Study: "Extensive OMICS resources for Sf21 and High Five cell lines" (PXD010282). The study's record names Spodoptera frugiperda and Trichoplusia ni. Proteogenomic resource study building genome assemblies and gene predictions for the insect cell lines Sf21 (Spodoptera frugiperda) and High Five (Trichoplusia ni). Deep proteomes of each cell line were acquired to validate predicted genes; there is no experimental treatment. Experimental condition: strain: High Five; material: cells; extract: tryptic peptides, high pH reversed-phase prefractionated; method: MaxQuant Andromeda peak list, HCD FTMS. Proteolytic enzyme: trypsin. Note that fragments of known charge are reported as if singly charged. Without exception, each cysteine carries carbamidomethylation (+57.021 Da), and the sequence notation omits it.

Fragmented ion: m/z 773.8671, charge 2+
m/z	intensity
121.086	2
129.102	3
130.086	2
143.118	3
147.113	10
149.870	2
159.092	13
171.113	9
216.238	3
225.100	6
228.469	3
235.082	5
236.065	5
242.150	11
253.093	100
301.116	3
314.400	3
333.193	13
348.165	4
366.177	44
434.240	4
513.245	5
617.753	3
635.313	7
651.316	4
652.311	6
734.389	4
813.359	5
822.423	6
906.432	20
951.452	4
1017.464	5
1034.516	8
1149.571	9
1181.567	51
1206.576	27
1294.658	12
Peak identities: 147.113 y1 +K, 333.193 y2 +W, 434.240 y3 +T, 635.313 y5 +NS, 734.389 y6 +V, 906.432 y8 +GD, 1181.567 y10 +FQ, 1294.658 y11 +L, 253.093 b2 +DH, 366.177 b3 +L, 513.245 b4 +F, 813.359 b7 +QGD, 129.102 y1-H2O, 130.086 y1-NH3, 1017.464 y9-NH3, 235.082 b2-H2O, 348.165 b3-H2O, 225.100 a2, 301.116 internal QGD, 159.092 imm. W
Sequence: DHLFQGDVNSTWK
P(correct): 99%
Could also be: n/a
PTMs: none | Calculated monoisotopic mass: 1545.7212 Da | Precursor mass error: -1.0 ppm | Bonds covered: 9 of 12 | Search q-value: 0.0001 | Organism: Trichoplusia ni | Precursor neutral mass: 1545.720 Da | Stretches of unproven order: D1-H2, G6-D7, N9-S10